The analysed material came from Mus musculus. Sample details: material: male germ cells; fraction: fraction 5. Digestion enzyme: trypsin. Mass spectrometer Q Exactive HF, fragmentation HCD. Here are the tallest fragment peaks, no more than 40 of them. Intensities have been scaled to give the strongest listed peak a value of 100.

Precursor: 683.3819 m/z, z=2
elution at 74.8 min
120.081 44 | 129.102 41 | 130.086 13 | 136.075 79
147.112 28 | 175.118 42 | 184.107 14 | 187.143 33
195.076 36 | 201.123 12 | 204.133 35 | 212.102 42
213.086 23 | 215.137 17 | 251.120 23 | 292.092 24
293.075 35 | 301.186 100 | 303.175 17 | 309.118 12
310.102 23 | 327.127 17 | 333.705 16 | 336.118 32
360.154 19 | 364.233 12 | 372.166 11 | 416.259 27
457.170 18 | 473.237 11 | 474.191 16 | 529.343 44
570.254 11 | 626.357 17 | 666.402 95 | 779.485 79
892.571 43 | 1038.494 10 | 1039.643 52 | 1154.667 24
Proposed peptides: {"NPDFLLHIIQR": "very strong, 99%"}
Theoretical neutral mass: 1364.7565 Da
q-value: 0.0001
Observed mass: 1364.749 Da
Residues whose order the peaks leave open: none
Interpreted peaks: [(666.402, "y5"), (779.485, "y6"), (1039.643, "y8"), (120.081, "imm F"), (529.343, "y4"), (892.571, "y7"), (175.118, "y1"), (212.102, "b2"), (195.076, "b2-NH3"), (416.259, "y3"), (1154.667, "y9"), (213.086, "internal PD"), (310.102, "b3-NH3"), (360.154, "internal PDF"), (457.170, "b4-NH3"), (327.127, "b3"), (303.175, "y2"), (626.357, "y10^2"), (333.705, "y5^2"), (474.191, "b4"), (184.107, "a2"), (364.233, "internal LLH"), (309.118, "b3-H2O"), (570.254, "b5-NH3"), (473.237, "internal PDFL")]